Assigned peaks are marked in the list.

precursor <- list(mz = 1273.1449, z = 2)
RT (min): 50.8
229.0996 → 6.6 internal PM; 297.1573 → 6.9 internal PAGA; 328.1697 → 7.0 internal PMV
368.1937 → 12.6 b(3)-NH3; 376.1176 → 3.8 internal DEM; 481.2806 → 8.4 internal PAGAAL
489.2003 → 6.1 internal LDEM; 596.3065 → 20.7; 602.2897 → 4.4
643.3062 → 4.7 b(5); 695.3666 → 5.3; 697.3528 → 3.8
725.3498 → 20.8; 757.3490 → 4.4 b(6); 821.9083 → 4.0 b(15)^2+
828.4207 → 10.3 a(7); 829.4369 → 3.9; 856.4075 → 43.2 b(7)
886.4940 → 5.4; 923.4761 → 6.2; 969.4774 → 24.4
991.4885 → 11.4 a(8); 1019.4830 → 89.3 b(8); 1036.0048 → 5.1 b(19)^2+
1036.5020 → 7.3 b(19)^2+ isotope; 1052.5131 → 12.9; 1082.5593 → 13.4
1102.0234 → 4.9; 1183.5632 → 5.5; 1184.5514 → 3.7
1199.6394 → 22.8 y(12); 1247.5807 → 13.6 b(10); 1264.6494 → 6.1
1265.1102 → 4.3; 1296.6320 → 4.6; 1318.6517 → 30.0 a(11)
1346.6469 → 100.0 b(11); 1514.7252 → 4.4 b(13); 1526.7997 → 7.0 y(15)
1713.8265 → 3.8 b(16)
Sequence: VEREENVYPMVPAGAALDEMLLV
Est. probability: 90%
Also possible: nothing close
Modifications: none; Molecular formula: C112H181N27O36S2; Monoisotopic mass: 2544.2604 Da; Mass error: +5.8 ppm; Intensity explained: 73%; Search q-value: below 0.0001; Organism: Nitratidesulfovibrio vulgaris; Precursor neutral mass: 2544.275 Da; Order not fixed by the main ion series: V1-E5, P9-M10, P12-A13, G14-A15, L17-E19, M20-V23

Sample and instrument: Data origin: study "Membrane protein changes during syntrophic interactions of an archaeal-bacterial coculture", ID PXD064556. Species in the dataset: Nitratidesulfovibrio vulgaris str. Hildenborough and Methanococcus maripaludis S2. The sample: material: whole cells; medium: CCMA medium, anaerobic, 37 °C; time: stationary phase. Peptides were generated by digestion with trypsin. The spectra come from Orbitrap Exploris 480, and fragmentation was by HCD.